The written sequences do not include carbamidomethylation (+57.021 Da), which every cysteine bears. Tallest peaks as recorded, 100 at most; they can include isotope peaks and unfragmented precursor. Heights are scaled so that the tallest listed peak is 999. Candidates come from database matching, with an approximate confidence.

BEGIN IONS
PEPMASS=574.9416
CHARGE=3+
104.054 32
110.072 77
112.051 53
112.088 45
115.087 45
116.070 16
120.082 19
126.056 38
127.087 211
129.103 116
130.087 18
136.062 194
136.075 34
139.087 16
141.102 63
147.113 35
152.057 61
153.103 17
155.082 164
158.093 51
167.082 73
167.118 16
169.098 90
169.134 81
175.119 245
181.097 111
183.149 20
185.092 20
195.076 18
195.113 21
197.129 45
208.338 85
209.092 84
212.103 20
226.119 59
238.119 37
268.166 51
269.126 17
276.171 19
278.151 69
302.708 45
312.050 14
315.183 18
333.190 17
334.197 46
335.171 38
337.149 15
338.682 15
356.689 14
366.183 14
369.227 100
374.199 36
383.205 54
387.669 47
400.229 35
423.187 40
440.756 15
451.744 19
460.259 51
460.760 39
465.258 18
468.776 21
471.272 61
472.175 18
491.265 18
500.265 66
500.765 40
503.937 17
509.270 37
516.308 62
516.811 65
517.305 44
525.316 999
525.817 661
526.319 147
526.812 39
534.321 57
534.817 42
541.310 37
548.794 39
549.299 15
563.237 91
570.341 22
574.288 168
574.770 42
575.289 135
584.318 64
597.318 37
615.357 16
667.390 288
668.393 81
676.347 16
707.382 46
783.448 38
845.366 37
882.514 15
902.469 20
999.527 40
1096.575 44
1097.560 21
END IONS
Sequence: ART(+79.97)AT(+79.97)PNALPVAPQR
Chance of being right: 99%
Monoisotopic mass: 1721.8015 Da; Mass error: +0.8 ppm; Intensity explained: 17%; Cleavages seen: 6 of 14; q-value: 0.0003
Fragment matches: 112.088 imm(R-NH3), 158.093 y1-NH3, 175.119 y1, 334.197 y6++, 383.205 y3-NH3, 387.669 b7-H3PO4++, 400.229 y3, 423.187 b8-H3PO4++, 471.272 y4, 472.175 b8++, 563.237 b5-H3PO4, 570.341 y5, 667.390 y6, 668.393 y6 M+1, 845.366 b8-H3PO4

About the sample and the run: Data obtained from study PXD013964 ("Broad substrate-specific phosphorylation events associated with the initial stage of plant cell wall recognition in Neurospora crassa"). The biological source of the sample is Neurospora crassa. Recorded for this sample: strain: FGSC 2489; genotype: wild type; medium: Vogel's salts, pre-grown on 2% sucrose; treatment: D-xylose; dose: 2 mM; time: 2 minute; extract: IMAC phosphopeptide enrichment. Digestion: trypsin. Which instrument? Q Exactive.